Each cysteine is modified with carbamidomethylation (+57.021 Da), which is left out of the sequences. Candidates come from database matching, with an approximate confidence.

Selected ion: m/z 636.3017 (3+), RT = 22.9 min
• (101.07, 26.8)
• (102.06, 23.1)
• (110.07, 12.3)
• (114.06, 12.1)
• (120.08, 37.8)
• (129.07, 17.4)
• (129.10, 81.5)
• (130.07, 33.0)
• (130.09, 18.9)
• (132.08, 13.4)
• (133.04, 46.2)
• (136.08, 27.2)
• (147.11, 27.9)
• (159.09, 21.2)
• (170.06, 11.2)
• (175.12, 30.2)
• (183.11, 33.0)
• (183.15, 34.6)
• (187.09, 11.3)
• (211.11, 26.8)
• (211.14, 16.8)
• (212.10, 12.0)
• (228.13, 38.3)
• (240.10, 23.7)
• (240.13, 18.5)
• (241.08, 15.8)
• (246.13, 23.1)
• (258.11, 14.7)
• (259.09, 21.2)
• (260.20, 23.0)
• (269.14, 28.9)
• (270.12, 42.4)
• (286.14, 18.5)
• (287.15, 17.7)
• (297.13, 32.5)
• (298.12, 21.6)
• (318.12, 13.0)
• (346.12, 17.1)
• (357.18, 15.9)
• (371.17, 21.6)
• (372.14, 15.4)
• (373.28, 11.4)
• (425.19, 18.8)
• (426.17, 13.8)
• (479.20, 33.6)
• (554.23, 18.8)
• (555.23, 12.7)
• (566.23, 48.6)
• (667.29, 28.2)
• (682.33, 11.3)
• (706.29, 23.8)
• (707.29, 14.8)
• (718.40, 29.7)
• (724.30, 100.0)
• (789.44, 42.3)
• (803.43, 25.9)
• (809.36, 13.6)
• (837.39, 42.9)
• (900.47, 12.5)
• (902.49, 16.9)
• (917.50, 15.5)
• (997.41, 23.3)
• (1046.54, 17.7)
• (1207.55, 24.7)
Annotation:
- y1, 175.12
- y4, 479.20
- y5, 566.23
- y6, 667.29
- y7, 724.30
- y8, 837.39
- y9, 997.41
- y11, 1207.55
- y2-NH3, 318.12
- y7-H2O, 706.29
- b2-H2O, 297.13
- b2-NH3, 298.12
- b3-H2O, 425.19
- b3-NH3, 426.17
- b4-H2O, 554.23
- b5-H2O, 682.33
- a1, 101.07
- a2, 287.15
- PLC internal, 371.17
- Imm-E, 102.06
- Imm-C(cam), 133.04
- Imm-W, 159.09
Best match: QWQEKPLCLGTSGSCR
P(correct): 0.99
Alternative assignments: none
Formula: C79H127N25O26S2 | Error: +0.4 ppm | Intensity explained: 40% | Backbone bonds with an ion: 8 of 15 | Organism: Homo sapiens

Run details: Organism(s): Homo sapiens. Proteins were subjected to digestion with trypsin. Fragmentation type: HCD.